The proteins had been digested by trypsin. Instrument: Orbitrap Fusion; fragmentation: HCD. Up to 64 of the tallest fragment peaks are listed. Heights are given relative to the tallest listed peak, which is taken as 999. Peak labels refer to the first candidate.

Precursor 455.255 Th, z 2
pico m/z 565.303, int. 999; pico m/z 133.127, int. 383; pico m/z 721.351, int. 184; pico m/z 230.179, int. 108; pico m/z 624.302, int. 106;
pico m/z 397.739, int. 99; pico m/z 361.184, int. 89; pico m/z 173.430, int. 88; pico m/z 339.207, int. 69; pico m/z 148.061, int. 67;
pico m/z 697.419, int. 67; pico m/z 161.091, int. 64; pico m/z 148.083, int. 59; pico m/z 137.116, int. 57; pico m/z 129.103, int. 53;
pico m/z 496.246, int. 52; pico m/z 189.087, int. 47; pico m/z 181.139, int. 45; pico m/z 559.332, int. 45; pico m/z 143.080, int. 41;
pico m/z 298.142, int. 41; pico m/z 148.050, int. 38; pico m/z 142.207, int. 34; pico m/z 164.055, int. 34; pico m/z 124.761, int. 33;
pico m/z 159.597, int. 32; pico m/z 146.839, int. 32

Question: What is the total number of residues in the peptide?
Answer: Number of residues: 8.

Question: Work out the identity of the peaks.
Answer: y1+ = 181.139 | y3+ = 339.207 | y5+ = 565.303 | y6+ = 697.419 | y7++ = 397.739 | int PK[Label:2H(4)] = 230.179

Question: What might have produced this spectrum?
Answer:
1. DPK[Label:2H(4)]PEASR[Label:13C(6)] - 0.99

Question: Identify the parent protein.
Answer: Death-inducer obliterator 1 (DIDO1, Q9BTC0), residues 2223 to 2230.

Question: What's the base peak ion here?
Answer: The identity of the m/z 565.303 peak is y5+: the last 5 residues (PEASR), charge 1+.

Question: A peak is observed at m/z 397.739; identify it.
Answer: The ion y7++ accounts for m/z 397.739: the last 7 residues (PKPEASR), charge 2+.